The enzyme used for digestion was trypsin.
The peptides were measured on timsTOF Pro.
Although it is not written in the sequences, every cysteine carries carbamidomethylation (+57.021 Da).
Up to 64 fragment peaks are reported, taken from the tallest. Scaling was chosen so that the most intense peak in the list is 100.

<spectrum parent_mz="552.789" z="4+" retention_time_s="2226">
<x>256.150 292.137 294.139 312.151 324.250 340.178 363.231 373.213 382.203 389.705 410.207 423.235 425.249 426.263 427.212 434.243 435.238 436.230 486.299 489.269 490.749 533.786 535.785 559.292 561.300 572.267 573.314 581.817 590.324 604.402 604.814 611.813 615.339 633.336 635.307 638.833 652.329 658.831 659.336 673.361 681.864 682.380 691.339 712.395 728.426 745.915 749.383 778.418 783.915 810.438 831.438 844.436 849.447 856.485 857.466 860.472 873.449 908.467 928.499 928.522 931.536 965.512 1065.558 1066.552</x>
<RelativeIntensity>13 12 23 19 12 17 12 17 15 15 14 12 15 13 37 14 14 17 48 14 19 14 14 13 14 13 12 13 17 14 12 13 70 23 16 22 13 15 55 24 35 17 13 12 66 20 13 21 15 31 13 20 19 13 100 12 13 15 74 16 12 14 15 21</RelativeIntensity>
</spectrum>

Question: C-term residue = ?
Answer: The residue is arginine (R).

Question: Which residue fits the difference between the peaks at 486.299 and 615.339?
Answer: A residue mass of 129.043, that of glutamate (E), matches the observed gap of 129.040.

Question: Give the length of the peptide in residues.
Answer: 19 residues.

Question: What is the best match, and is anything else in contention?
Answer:
- YPELSQKPSIHAELELTPR (confidence 99%)

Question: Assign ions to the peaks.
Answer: 373.21 y3, 427.21 int(PELS), 486.30 y4, 572.27 b5-H2O, 615.34 y5, 633.34 y11++, 635.31 int(PSIHAE), 673.36 y12-NH3++, 681.86 y12++, 728.43 y6, 745.92 y13++, 857.47 y7, 928.50 y8, 965.51 y17-H2O++, 1065.56 y9

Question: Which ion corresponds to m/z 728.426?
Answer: m/z 728.426, ion y6, the last 6 residues (LELTPR), charge 1+.